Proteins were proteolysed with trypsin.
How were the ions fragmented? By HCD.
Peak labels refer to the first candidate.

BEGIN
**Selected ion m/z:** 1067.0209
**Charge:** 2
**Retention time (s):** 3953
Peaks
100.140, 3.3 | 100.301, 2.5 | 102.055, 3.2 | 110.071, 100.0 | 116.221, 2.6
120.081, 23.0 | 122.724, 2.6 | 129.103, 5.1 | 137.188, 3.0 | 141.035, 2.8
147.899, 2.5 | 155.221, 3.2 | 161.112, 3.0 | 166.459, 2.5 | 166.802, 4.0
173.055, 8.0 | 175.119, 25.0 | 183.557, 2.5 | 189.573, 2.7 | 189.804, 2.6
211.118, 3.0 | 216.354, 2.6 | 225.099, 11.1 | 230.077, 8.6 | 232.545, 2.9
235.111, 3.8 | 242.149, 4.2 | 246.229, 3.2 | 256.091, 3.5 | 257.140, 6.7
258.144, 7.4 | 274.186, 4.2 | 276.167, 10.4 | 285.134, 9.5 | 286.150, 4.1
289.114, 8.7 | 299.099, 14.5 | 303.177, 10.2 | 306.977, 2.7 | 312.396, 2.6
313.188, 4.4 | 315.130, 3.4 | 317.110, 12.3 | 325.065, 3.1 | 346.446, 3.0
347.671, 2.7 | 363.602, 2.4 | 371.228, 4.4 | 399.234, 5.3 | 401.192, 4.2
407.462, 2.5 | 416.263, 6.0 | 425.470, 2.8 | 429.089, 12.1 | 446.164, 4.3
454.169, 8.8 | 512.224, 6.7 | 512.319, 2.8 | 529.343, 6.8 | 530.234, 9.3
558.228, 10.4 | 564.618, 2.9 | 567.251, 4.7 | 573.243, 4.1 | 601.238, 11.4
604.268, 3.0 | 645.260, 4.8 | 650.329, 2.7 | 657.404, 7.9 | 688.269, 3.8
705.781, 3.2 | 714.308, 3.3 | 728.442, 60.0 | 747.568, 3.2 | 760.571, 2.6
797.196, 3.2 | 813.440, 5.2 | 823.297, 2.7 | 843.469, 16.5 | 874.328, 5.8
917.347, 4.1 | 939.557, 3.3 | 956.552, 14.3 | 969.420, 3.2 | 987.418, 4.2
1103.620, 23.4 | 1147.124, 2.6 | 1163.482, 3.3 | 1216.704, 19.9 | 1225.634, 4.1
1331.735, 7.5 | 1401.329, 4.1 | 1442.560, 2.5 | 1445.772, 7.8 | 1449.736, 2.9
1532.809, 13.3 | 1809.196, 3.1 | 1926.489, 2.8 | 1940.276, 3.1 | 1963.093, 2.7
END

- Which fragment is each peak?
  {"y(1) +R": 175.12, "y(2) +Q": 303.18, "y(3) +L": 416.26, "y(4) +L": 529.34, "y(5) +Q": 657.40, "y(6) +A": 728.44, "y(7) +D": 843.47, "y(8) +L": 956.55, "y(9) +F": 1103.62, "y(10) +L": 1216.70, "y(11) +D": 1331.74, "y(12) +N": 1445.77, "y(13) +S": 1532.81, "b(1) +[Carbamyl]-E": 173.06, "b(2) +G": 230.08, "b(3) +S": 317.11, "b(5) +FH": 601.24, "b(6) +S": 688.27, "b(8) +ND": 917.35, "y(2)-NH3": 286.15, "y(3)-NH3": 399.23, "y(4)-NH3": 512.32, "b(3)-H2O": 299.10, "b(4)-H2O": 446.16, "a(3)": 289.11, "a(5)": 573.24, "internal-HS": 225.10, "internal-QL": 242.15, "internal-FH-CO": 257.14, "internal-FH": 285.13, "internal-AQL": 313.19, "internal-DAQ": 315.13, "internal-HSND": 454.17, "imm E": 102.06, "imm H": 110.07, "imm F": 120.08}

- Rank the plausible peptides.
  [Carbamyl]-EGSFHSNDLFLDAQLLQR (very strong)

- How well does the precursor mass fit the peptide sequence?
  The m/z should be 1067.0216 in theory, so the error is -0.7 ppm.

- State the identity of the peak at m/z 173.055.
  Peak m/z 173.055 -> b(1): the first residue (E), charge 1+.

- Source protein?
  GTPase IMAP family member 5 (GIMAP5, Q96F15), residues 215 to 232.

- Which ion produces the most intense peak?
  Ion: imm H. m/z: 110.071. Corresponds to the immonium ion of histidine.